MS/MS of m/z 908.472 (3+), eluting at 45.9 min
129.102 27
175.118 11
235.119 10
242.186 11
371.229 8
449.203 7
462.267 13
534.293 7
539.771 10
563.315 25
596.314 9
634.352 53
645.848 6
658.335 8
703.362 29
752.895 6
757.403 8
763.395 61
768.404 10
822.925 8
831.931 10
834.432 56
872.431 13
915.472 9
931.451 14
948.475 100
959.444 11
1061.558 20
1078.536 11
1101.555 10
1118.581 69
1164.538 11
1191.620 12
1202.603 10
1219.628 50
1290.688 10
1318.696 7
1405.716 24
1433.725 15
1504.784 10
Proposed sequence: LKEYPHFYLVDVTGLNAEATSSLR
Probability: 99%
Other contenders: none in contention
Molecular formula: C124H191N31O38
Monoisotopic mass: 2722.3966 Da
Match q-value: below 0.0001
Observed mass: 2722.394 Da
Residues whose order the peaks leave open: L1-K2, P5-H6, S21-L23
Fragment ions: y1 175.118; int PH 235.119; b2 242.186; b3 371.229; y4 462.267; b4 534.293; b8(2+) 539.771; y5 563.315; b9(2+) 596.314; y6 634.352; b10(2+) 645.848; int PHFYL 658.335; b11(2+) 703.362; b12(2+) 752.895; int PHFYLV 757.403; y7 763.395; b6 768.404; b14-H2O(2+) 822.925; b14(2+) 831.931; y8 834.432; b7 915.472; y9-NH3 931.451; y9 948.475; y10 1061.558; b8 1078.536; y11-NH3 1101.555; y11 1118.581; b9 1191.620; y12-NH3 1202.603; y12 1219.628; b10 1290.688; y13 1318.696; b11 1405.716; y14 1433.725; b12 1504.784

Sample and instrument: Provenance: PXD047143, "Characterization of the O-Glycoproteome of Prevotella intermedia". Taxonomy: Prevotella intermedia ATCC 25611 = DSM 20706. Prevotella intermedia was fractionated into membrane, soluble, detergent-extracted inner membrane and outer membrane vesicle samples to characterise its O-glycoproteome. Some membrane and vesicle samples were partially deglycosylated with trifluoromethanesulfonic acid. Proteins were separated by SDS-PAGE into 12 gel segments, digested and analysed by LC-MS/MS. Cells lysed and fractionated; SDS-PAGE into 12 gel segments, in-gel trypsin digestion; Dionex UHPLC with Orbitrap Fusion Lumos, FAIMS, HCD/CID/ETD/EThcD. Recorded for this sample: strain: ATCC 25611. Protease for the digest: trypsin. MS used: Orbitrap Fusion Lumos.